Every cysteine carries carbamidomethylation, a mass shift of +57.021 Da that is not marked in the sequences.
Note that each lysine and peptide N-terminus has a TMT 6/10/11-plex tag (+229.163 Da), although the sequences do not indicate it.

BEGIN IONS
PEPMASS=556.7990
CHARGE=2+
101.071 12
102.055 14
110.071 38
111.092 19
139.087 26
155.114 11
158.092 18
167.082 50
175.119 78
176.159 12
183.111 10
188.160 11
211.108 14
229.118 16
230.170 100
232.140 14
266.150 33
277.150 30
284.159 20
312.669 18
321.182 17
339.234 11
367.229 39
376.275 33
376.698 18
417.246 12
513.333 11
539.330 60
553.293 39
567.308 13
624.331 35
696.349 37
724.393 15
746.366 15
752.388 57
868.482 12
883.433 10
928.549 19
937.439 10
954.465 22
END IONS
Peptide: HAEELER
How sure: strong
Mods: only the fixed ones | Chemical formula: C44[13C]4H78N13[15N]O16 | Precursor mass error: +0.9 ppm | Cleavages seen: 4 of 6 | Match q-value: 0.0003 | Protein's organism: Homo sapiens
Explained peaks: immonium E 102.055 | immonium H 110.071 | y1-NH3 158.092 | y1 175.119 | tag ion 230.170 | a1 339.234 | b1 367.229 | y3 417.246 | b3 567.308 | b4 696.349 | y6 746.366

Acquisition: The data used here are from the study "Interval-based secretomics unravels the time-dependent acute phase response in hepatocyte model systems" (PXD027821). Sample organism: Homo sapiens. Conditions of this sample: material: secretome (cell culture supernatant). The proteins had been digested by trypsin. Instrument = Q Exactive.